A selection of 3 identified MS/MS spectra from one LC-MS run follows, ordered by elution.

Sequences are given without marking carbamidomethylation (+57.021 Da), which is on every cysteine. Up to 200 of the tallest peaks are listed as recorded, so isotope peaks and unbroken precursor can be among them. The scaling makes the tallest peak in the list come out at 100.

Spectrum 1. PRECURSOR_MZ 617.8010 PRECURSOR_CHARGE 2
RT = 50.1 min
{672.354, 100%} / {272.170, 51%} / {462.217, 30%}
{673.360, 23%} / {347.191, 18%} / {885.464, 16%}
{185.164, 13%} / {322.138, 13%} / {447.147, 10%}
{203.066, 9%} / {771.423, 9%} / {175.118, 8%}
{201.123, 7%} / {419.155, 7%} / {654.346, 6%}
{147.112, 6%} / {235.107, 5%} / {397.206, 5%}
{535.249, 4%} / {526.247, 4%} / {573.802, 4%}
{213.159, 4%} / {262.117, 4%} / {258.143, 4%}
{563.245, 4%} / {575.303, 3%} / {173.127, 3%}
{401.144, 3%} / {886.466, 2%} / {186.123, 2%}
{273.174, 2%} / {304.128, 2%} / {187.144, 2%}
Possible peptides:
#1 SDFNVPLDAEK - 0.99
Modified residues: none
Fragment matches: y1 147.112; b2 203.066; y2-H2O 258.143; int. FN 262.117; a3 322.138; y3 347.191; int. PLDA 397.206; b4-NH3 447.147; y4 462.217; int. PLDAE 526.247; a5 535.249; b5 563.245; y5 575.303; y6-H2O 654.346; y6 672.354; y6 13C 673.360; y7 771.423; y8 885.464; y8 13C 886.466

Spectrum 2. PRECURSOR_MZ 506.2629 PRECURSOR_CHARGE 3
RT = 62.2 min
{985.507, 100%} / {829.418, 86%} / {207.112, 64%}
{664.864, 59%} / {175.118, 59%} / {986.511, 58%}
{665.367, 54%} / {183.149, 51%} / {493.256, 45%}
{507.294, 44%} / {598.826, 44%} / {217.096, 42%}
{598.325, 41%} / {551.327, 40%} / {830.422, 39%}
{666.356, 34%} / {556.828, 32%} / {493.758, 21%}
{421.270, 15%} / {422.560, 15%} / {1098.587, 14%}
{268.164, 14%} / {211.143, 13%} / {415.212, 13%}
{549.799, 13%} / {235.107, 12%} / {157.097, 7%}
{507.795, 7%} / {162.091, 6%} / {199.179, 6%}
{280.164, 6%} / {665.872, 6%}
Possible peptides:
#1 FSSPLGVYDFTKR - 0.99
Modified residues: none
Fragment matches: int. GV 157.097; y1 175.118; int. PL-CO 183.149; a2 207.112; int. PL 211.143; b2-H2O 217.096; b2 235.107; int. PLG 268.164; y6^2 415.212; y8^2 493.256; y8^2 13C 493.758; y9^2 549.799; y4 551.327; y10^2 598.325; y10^2 13C 598.826; y5 666.356; y6 829.418; y6 13C 830.422; y8 985.507; y8 13C 986.511; y9 1098.587

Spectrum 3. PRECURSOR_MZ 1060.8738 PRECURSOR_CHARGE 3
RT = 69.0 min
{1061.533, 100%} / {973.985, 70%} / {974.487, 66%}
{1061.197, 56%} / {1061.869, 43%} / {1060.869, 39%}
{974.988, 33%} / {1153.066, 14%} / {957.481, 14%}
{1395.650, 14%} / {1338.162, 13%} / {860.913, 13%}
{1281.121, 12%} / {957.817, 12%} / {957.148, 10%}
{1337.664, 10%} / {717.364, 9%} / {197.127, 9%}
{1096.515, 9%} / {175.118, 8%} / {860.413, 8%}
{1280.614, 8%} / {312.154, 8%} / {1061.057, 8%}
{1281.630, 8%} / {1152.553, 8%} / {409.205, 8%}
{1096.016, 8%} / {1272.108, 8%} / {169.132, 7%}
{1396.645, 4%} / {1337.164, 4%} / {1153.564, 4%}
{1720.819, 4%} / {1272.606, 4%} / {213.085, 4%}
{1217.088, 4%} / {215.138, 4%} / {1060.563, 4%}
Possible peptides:
#1 VPDPVLQQLEDPTSLDVTVNDCFRPVAR - 0.90
Modified residues: only the fixed ones
Fragment matches: a2 169.132; y1 175.118; b2 197.127; int. PD 213.085; b3 312.154; b4 409.205; y12^2 717.364; y25^3 957.148; y25^3 13C 957.481; y25^3 13C2 957.817; y17^2 973.985; y17^2 13C 974.487; y17^2 13C2 974.988; precursor^3 1060.869; precursor^3 13C 1061.197; precursor^3 13C2 1061.533; precursor^3 13C3 1061.869; y19^2 1096.016; y19^2 13C 1096.515; y20^2 1152.553; y22-NH3^2 1272.108; y22-NH3^2 13C 1272.606; y22^2 1280.614; y22^2 13C 1281.121; y22^2 13C2 1281.630; y23^2 1337.164; y23^2 13C 1337.664; y23^2 13C2 1338.162

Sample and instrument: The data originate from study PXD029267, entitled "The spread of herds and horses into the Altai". Dental calculus demineralised in 0.5 M EDTA, reduced, alkylated, trypsin digested via FASP (Z samples) or SP3 (DA samples), C18 StageTip clean-up; nanoLC C18 HSS T3, data-dependent HCD top-12 on Q Exactive or Q Exactive HF. Sample conditions: organism: Homo sapiens; material: dental calculus (ancient). Cleavage enzyme: trypsin. The measurements were made on Q Exactive HF.